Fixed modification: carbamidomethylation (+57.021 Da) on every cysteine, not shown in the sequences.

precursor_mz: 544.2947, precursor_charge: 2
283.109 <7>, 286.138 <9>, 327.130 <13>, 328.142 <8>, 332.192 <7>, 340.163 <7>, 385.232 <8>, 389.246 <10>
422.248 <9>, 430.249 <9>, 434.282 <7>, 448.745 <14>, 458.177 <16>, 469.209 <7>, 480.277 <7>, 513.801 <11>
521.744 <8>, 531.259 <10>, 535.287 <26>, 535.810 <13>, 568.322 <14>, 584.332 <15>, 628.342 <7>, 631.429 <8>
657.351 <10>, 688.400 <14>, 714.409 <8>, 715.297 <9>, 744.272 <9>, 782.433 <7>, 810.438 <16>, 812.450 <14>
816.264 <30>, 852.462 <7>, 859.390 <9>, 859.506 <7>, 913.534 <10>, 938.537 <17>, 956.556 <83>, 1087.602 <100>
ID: MPNDKIIEK
Confidence: 95%
Formula: C47H82N12O15S
Precursor mass error: +0.5 ppm
Share of listed intensity explained: 29%
Bonds covered: 4 of 8
Order taken from the database: N3-D4, K5-I6, I7-K9
Ions assigned: 956.556 (y8), 535.287 (precursor-18^2), 938.537 (y8-18), 458.177 (b4), 327.130 (int PND), 389.246 (y3), 430.249 (y7^2)

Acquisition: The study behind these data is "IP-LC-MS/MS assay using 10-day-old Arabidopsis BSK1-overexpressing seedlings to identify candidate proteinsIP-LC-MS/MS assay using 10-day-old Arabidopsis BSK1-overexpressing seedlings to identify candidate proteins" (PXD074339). Biological source: Arabidopsis thaliana. Experimental condition: material: seedlings; time: 10 days; extract: anti-GFP immunoprecipitation. The protease here was trypsin. Spectra were acquired by CID fragmentation; the instrument was timsTOF Pro.